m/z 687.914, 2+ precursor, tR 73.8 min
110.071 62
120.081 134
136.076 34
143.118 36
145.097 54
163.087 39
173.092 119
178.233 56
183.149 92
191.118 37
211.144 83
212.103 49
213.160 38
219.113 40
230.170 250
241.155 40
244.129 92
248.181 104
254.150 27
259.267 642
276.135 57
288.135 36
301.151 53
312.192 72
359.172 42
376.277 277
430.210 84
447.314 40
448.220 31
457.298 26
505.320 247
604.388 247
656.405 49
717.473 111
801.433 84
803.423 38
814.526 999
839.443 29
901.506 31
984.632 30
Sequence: TAAFGIPLVEK[TMT6plex] [99%]
Modifications: a TMT 6/10/11-plex tag on K11
Formula: C62[13C]4H108N13[15N]O17
Monoisotopic mass: 1373.8121 Da
Bond coverage: 9 of 10
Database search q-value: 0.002
Protein match: DEAD-box ATP-dependent RNA helicase CshA (cshA, P96614)
Position in protein: 54-64
Observed mass: 1373.813 Da
Residues whose order the peaks leave open: T1-A2
Assigned peaks:
120.081	imm(F)
145.097	a2
173.092	b2
183.149	IP-CO internal
191.118	AF-CO internal
211.144	IP internal
213.160	LV internal
219.113	AF internal
230.170	cleaved tag
244.129	b3
276.135	AFG internal
376.277	y1
430.210	b5-H2O
448.220	b5
505.320	y2
604.388	y3
717.473	y4
814.526	y5
984.632	y7

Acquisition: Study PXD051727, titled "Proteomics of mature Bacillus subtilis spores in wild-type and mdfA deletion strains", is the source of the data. The sample derives from Bacillus subtilis PY79. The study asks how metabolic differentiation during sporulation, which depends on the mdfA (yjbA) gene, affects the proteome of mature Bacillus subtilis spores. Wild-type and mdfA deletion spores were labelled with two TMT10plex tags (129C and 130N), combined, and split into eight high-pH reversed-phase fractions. Sample details: strain: PY79; material: mature spores; extract: high pH reversed-phase peptide fraction; fraction: 5. Proteolysis: trypsin. Spectrometer: Orbitrap Fusion.